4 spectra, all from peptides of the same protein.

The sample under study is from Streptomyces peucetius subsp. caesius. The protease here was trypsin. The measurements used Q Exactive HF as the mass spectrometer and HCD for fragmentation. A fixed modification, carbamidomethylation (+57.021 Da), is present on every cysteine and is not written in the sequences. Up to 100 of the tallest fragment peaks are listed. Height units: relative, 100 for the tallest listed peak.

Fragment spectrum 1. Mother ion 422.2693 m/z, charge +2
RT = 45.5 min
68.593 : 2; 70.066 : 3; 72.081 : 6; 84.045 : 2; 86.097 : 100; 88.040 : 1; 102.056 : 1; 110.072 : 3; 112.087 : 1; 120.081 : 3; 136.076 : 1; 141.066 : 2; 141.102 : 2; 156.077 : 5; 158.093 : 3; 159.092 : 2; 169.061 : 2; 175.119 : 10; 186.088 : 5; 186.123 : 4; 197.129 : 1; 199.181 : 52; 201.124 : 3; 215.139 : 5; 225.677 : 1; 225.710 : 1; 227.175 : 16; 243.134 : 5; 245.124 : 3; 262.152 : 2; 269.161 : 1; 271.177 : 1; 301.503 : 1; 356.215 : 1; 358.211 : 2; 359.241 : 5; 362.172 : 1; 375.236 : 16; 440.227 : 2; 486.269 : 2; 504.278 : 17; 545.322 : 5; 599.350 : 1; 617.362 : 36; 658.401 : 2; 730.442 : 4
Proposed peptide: LLLELSR [99%]
Fragment assignments: 175.119 (y(1)) | 262.152 (y(2)) | 375.236 (y(3)) | 504.278 (y(4)) | 617.362 (y(5)) | 730.442 (y(6)) | 227.175 (b(2)) | 158.093 (y(1)-NH3) | 245.124 (y(2)-NH3) | 358.211 (y(3)-NH3) | 486.269 (y(4)-H2O) | 599.350 (y(5)-H2O) | 199.181 (a(2)) | 201.124 (int(LS)) | 215.139 (int(LE-CO)) | 243.134 (int(LE)) | 84.045 (imm. E-H2O) | 86.097 (imm. L/I) | 102.056 (imm. E) | 112.087 (imm. R-NH3)

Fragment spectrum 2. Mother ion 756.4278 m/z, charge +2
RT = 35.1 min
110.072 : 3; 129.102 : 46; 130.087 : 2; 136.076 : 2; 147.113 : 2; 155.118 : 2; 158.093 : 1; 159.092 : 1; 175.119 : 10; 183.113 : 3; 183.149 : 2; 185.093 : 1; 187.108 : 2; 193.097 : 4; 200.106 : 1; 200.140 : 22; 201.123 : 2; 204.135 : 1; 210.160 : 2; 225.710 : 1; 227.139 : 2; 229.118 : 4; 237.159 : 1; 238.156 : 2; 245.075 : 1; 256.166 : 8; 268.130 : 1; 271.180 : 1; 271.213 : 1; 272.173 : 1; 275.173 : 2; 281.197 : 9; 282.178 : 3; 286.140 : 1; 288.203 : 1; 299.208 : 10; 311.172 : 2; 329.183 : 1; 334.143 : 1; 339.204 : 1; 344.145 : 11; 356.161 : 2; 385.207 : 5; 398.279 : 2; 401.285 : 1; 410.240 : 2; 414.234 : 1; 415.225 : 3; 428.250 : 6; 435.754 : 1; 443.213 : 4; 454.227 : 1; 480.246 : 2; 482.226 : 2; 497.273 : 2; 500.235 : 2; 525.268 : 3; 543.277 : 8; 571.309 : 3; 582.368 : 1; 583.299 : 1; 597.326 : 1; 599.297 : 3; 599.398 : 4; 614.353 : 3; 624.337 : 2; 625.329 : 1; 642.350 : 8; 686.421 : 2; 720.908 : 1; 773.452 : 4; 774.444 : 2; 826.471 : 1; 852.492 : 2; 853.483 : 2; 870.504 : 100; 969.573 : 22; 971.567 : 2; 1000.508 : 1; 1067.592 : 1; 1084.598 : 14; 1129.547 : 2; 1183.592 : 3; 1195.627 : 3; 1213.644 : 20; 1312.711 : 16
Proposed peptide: AKVEDVPSSPTLIR [99%]
Fragment assignments: 175.119 (y(1)) | 288.203 (y(2)) | 401.285 (y(3)) | 686.421 (y(6)) | 773.452 (y(7)) | 870.504 (y(8)) | 435.754 (y(8) 2+) | 969.573 (y(9)) | 1084.598 (y(10)) | 1213.644 (y(11)) | 1312.711 (y(12)) | 720.908 (y(13) 2+) | 200.140 (b(2)) | 299.208 (b(3)) | 428.250 (b(4)) | 543.277 (b(5)) | 642.350 (b(6)) | 158.093 (y(1)-NH3) | 271.180 (y(2)-NH3) | 852.492 (y(8)-H2O) | 853.483 (y(8)-NH3) | 1195.627 (y(11)-H2O) | 183.113 (b(2)-NH3) | 281.197 (b(3)-H2O) | 282.178 (b(3)-NH3) | 410.240 (b(4)-H2O) | 525.268 (b(5)-H2O) | 624.337 (b(6)-H2O) | 271.213 (a(3)) | 614.353 (a(6)) | 185.093 (int(PS)) | 201.123 (int(VE-CO)) | 229.118 (int(VE)) | 245.075 (int(ED)) | 268.130 (int(SPT-H2O)) | 286.140 (int(SPT)) | 344.145 (int(VED)) | 443.213 (int(VEDV))

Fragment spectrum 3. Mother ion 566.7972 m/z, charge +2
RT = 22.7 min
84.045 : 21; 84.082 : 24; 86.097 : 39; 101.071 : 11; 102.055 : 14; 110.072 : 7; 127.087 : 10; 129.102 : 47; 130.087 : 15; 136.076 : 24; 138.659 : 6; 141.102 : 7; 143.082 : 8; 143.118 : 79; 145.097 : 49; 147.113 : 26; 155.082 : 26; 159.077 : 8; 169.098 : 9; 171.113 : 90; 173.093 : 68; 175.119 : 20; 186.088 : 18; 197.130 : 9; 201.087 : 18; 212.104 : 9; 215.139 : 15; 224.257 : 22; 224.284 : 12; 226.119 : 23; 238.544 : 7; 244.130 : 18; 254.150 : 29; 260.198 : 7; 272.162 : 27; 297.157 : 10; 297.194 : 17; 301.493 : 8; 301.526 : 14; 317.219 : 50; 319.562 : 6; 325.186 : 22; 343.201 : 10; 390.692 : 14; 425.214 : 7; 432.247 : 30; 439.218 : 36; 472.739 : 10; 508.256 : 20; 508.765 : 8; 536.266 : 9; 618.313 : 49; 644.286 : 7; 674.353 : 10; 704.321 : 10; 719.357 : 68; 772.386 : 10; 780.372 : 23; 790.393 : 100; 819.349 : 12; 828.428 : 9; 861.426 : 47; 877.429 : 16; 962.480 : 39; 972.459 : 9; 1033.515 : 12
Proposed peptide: VATAATGEDGLK [99%]
Fragment assignments: 147.113 (y(1)) | 260.198 (y(2)) | 317.219 (y(3)) | 432.247 (y(4)) | 618.313 (y(6)) | 719.357 (y(7)) | 790.393 (y(8)) | 861.426 (y(9)) | 962.480 (y(10)) | 1033.515 (y(11)) | 171.113 (b(2)) | 272.162 (b(3)) | 343.201 (b(4)) | 129.102 (y(1)-H2O) | 130.087 (y(1)-NH3) | 772.386 (y(8)-H2O) | 472.739 (y(10)-H2O 2+) | 508.256 (y(11)-H2O 2+) | 254.150 (b(3)-H2O) | 325.186 (b(4)-H2O) | 143.118 (a(2)) | 143.082 (int(AA)) | 145.097 (int(AT-CO)) | 155.082 (int(AT-H2O)) | 159.077 (int(TG)) | 173.093 (int(AT)) | 226.119 (int(ATA-H2O)) | 244.130 (int(ATA)) | 84.045 (imm. E-H2O) | 84.082 (imm. K-NH3) | 86.097 (imm. L/I) | 102.055 (imm. E)

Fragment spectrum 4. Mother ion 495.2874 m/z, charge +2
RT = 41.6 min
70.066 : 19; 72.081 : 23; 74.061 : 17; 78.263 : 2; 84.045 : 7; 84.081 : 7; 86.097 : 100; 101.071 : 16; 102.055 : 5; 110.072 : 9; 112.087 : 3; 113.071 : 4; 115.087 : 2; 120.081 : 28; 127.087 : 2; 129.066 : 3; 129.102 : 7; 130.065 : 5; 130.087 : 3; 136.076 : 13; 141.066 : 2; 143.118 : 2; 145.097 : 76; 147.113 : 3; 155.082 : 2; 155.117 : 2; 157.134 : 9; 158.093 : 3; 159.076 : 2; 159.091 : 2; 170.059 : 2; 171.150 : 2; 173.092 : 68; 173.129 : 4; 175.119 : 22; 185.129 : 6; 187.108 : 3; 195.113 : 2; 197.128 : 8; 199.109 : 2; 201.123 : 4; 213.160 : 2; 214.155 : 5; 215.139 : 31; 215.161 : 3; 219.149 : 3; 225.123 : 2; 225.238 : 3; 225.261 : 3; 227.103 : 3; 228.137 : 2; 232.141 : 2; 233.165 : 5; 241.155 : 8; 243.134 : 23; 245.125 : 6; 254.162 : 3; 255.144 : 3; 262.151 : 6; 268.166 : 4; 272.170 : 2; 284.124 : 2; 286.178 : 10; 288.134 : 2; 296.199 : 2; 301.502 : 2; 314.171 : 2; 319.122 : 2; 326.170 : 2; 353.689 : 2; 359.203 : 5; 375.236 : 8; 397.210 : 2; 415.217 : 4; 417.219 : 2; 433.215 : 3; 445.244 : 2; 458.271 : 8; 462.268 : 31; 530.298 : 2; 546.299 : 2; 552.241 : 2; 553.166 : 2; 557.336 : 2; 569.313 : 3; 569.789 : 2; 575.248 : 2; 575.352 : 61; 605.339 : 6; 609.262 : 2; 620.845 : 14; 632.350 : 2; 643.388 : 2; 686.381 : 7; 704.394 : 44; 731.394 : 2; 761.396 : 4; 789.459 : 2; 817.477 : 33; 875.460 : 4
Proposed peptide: TALELSLSR [99%]
Fragment assignments: 175.119 (y(1)) | 262.151 (y(2)) | 375.236 (y(3)) | 462.268 (y(4)) | 575.352 (y(5)) | 704.394 (y(6)) | 817.477 (y(7)) | 173.092 (b(2)) | 286.178 (b(3)) | 415.217 (b(4)) | 158.093 (y(1)-NH3) | 245.125 (y(2)-NH3) | 445.244 (y(4)-NH3) | 557.336 (y(5)-H2O) | 686.381 (y(6)-H2O) | 155.082 (b(2)-H2O) | 268.166 (b(3)-H2O) | 397.210 (b(4)-H2O) | 74.061 (a(1)) | 145.097 (a(2)) | 157.134 (int(AL-CO)) | 173.129 (int(LS-CO)) | 185.129 (int(AL)) | 201.123 (int(LS)) | 215.139 (int(LE-CO)) | 225.123 (int(LE-H2O)) | 243.134 (int(LE)) | 314.171 (int(ALE)) | 84.045 (imm. E-H2O) | 86.097 (imm. L/I) | 102.055 (imm. E) | 112.087 (imm. R-NH3)

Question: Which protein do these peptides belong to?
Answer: Two-component system response regulator AfsQ1 (afsQ1, A0ABY6IHY3).

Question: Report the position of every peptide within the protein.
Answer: TALELSLSR (15-23), VATAATGEDGLK (28-39), LLLELSR (157-163), AKVEDVPSSPTLIR (199-212).

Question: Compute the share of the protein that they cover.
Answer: That is 42 of 225 residues, so 19%.